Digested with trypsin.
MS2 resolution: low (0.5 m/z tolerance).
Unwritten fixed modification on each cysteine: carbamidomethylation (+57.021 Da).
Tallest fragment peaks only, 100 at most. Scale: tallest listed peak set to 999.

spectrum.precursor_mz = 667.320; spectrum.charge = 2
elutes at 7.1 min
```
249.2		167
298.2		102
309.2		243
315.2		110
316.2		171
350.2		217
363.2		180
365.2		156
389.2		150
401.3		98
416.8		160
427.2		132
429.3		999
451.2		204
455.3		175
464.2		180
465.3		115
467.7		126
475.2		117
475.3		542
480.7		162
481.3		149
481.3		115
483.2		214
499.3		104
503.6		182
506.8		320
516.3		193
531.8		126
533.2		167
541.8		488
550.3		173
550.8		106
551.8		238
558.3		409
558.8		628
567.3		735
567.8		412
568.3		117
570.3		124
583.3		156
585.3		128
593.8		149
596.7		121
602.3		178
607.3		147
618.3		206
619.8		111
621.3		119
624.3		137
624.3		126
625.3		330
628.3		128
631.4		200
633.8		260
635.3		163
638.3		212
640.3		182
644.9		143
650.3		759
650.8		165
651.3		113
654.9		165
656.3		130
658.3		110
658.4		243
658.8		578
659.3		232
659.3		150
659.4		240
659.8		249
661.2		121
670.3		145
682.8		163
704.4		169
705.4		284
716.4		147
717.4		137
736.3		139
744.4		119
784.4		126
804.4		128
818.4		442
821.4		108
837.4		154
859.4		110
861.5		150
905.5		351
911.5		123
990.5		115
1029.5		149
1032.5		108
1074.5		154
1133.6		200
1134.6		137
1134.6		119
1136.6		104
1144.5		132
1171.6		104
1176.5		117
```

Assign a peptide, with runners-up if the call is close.
SINNSNNDNTIK, probability 0.99

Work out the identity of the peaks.
b4 429.3, y10^2+ 567.3, y4 475.3, y7 818.4, y8 905.5, p-18^2+ 658.4, y10 1133.6, b5 516.3, y6 704.4, b10 1074.5, y10 13C 1134.6, b7 744.4, b3 315.2, b8 859.4, b5-17 499.3, b3-17 298.2, a4 401.3

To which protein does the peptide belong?
Cystathionine beta-synthase (CYS4, P32582), residues 424 to 435.

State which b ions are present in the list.
b3, b4, b5, b7, b8 and b10.

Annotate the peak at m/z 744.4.
The peak at m/z 744.4 is assigned to b7, which represents the first 7 residues (SINNSNN), charge 1+.

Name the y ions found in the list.
y4, y6, y7, y8 and y10.